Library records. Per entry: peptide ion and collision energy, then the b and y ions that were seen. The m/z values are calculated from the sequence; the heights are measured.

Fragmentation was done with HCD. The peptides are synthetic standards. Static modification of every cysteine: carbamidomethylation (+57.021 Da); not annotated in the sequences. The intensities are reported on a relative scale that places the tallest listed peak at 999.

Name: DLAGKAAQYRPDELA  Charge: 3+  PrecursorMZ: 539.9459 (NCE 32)
203.139 ... 80 "y2"
229.118 ... 310 "b2"
300.155 ... 80 "b3"
357.177 ... 40 "b4"
537.788 ... 60 "b10^2"
556.309 ... 70 "b6"
627.346 ... 30 "b7"
631.330 ... 30 "y11^2"
643.828 ... 220 "b12^2"
659.841 ... 40 "y12^2"
695.360 ... 230 "y13^2"
700.362 ... 60 "y6"
708.349 ... 999 "b13^2"
751.902 ... 50 "y14^2"
755.405 ... 20 "b8"
764.891 ... 140 "b14^2"
863.426 ... 110 "y7"
991.484 ... 30 "y8"
1062.521 ... 50 "y9"
1074.569 ... 30 "b10"
1133.559 ... 90 "y10"

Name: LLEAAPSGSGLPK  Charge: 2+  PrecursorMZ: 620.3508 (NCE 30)
227.175 ... 350 "b2"
244.166 ... 120 "y2"
356.218 ... 130 "b3"
371.708 ... 180 "y8^2"
407.227 ... 30 "y9^2"
414.271 ... 20 "y4"
427.255 ... 90 "b4"
498.292 ... 60 "b5"
501.303 ... 10 "y5"
558.325 ... 40 "y6"
645.357 ... 50 "y7"
742.409 ... 999 "y8"
813.446 ... 270 "y9"
884.484 ... 280 "y10"
996.536 ... 20 "b11"
1013.526 ... 380 "y11"
1126.610 ... 20 "y12"

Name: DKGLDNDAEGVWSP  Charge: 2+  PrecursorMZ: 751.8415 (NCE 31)
116.071 ... 999 "y1"
203.103 ... 989 "y2"
244.129 ... 40 "b2"
301.151 ... 30 "b3"
389.182 ... 60 "y3"
414.235 ... 40 "b4"
508.220 ... 70 "b10^2"
529.262 ... 70 "b5"
557.754 ... 30 "b11^2"
643.305 ... 40 "b6"
650.794 ... 110 "b12^2"
694.310 ... 90 "b13^2"
758.332 ... 80 "b7"
829.369 ... 70 "b8"
958.411 ... 100 "b9"
1015.433 ... 250 "b10"
1114.501 ... 579 "b11"
1300.580 ... 110 "b12"
1387.612 ... 60 "b13"

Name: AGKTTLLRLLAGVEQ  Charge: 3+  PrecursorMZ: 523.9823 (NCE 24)
129.066 ... 10 "b2"
147.076 ... 719 "y1"
257.161 ... 20 "b3"
276.119 ... 130 "y2"
358.208 ... 10 "b4"
421.266 ... 20 "b8^2"
477.808 ... 20 "b9^2"
503.246 ... 20 "y5"
534.350 ... 80 "b10^2"
569.869 ... 120 "b11^2"
572.340 ... 20 "b6"
598.380 ... 400 "b12^2"
647.914 ... 839 "b13^2"
685.424 ... 20 "b7"
712.435 ... 999 "b14^2"
1067.693 ... 30 "b10"
1195.752 ... 30 "b12"

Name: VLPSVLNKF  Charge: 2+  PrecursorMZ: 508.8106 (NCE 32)
166.086 ... 70 "y1"
213.160 ... 190 "b2"
294.181 ... 70 "y2"
397.245 ... 90 "b4"
402.734 ... 999 "y7^2"
408.224 ... 110 "y3"
459.276 ... 20 "y8^2"
521.308 ... 120 "y4"
620.377 ... 110 "y5"
707.409 ... 190 "y6"
804.461 ... 370 "y7"